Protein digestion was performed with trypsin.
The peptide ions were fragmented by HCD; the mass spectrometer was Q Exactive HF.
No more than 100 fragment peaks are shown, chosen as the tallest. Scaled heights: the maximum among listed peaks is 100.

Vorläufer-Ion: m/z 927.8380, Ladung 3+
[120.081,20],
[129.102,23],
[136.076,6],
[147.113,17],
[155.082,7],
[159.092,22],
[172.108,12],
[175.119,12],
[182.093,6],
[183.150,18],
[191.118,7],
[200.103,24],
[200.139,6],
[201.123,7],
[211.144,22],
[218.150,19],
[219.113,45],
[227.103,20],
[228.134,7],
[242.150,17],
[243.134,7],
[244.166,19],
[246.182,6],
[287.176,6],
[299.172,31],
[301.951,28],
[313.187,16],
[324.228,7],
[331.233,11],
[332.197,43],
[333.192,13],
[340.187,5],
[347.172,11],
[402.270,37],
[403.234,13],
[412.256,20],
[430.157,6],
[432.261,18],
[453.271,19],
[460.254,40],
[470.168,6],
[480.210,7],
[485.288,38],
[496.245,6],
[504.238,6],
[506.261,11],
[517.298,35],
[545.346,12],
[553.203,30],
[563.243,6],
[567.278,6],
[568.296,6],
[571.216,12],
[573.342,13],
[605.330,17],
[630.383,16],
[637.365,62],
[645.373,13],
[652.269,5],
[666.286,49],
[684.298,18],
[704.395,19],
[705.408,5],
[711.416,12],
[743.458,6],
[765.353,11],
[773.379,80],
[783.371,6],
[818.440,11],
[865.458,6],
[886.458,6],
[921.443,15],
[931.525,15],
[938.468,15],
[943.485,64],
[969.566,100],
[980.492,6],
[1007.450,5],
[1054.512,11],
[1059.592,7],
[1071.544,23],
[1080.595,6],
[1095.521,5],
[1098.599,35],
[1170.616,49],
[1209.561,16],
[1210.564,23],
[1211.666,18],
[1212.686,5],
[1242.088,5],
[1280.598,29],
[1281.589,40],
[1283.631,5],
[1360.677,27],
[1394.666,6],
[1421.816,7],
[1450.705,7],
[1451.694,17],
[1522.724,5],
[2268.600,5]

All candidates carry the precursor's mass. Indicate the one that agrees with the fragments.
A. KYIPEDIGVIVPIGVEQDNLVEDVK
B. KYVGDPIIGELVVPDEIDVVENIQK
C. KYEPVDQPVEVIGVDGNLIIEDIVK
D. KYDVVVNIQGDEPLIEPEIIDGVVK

D: KYDVVVNIQGDEPLIEPEIIDGVVK. Ion matches (b and y): 2 for A, 1 for B, 2 for C and 18 for D.

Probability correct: 99%
Interpreted peaks:
* 129.102 = y1-H2O
* 136.076 = imm Y
* 147.113 = y1
* 246.182 = y2
* 299.172 = internal-IQG
* 313.187 = internal-VVN
* 324.228 = internal-PLI
* 340.187 = internal-EPL
* 402.270 = y4
* 412.256 = internal-VVVN
* 430.157 = internal-QGDE
* 453.271 = internal-EPLI
* 485.288 = y9 2+
* 506.261 = b4
* 517.298 = y5
* 568.296 = internal-PEIID
* 605.330 = b5
* 630.383 = y6
* 704.395 = b6
* 711.416 = y13 2+
* 743.458 = y7
* 818.440 = b7
* 931.525 = b8
* 969.566 = y9
* 1059.592 = b9
* 1080.595 = y10-H2O
* 1098.599 = y10
* 1360.677 = b12
* 1421.816 = y13